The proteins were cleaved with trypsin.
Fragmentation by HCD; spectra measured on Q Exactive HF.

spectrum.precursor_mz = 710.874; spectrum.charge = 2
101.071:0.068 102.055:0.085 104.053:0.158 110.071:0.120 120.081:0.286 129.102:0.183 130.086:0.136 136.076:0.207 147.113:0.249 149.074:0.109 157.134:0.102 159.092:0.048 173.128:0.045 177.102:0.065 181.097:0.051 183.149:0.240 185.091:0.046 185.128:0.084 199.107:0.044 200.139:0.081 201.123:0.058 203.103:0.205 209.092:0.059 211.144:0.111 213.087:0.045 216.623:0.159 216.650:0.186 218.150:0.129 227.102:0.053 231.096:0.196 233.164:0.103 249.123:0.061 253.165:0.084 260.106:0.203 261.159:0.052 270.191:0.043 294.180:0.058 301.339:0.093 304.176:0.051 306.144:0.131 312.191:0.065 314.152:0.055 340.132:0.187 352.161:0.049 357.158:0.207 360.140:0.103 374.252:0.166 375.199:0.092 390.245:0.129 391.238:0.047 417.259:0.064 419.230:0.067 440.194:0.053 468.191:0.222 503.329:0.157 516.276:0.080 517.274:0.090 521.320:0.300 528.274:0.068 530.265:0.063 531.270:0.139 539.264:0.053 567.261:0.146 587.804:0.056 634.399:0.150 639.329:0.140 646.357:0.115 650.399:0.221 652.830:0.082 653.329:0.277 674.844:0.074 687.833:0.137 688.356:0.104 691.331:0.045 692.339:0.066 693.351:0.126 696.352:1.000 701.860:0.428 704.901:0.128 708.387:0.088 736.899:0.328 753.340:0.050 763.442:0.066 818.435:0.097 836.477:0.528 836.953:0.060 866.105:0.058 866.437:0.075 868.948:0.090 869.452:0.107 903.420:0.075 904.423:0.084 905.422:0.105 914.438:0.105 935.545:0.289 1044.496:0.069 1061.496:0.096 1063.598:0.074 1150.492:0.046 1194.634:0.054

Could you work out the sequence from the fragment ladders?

Precursor neutral mass is 1419.733 Da (m/z 710.874, charge state 2+).

Take water plus a proton (19.018) as the start and read the y series from the C-terminus:
y1 147.113: +128.095 = K
y3 390.245: +243.132 = perhaps D + K, or R + S (order unknown)
y4 503.329: +113.084 = L/I
y5 650.399: +147.070 = F
y6 836.477: +186.078 = W
y7 935.545: +99.068 = V
y8 1063.598: +128.053 = Q
y9 1194.634: +131.036 = M
Difference between MH+ and the last y ion: 226.11 = perhaps E + P (order unknown)

Result: [226.11]MQVWFL[243.132]K, incomplete where a mass is shown. L is written for L/I.

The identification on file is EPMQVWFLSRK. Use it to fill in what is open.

The gap of 226.11 is EP, calculated 226.095.
The gap of 243.132 is SR, calculated 243.133.
The whole peptide comes to 1419.733 Da, against 1419.733 measured.

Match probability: 99%
Assignments: Q immonium = 101.071; a(1) = 102.055; M immonium = 104.053; F immonium = 120.081; y(1)-H2O = 129.102; y(1)-NH3 = 130.086; y(1) = 147.113; W immonium = 159.092; a(2) = 199.107; b(2)-H2O = 209.092; b(2) = 227.102; b(3)-H2O = 340.132; int. PMQ = 357.158; y(3) = 390.245; b(4)-H2O = 468.191; y(4) = 503.329; b(5)-H2O = 567.261; y(10)++ = 646.357; y(5) = 650.399; b(6)-H2O = 753.340; y(6) = 836.477; y(7) = 935.545; y(8) = 1063.598; y(9) = 1194.634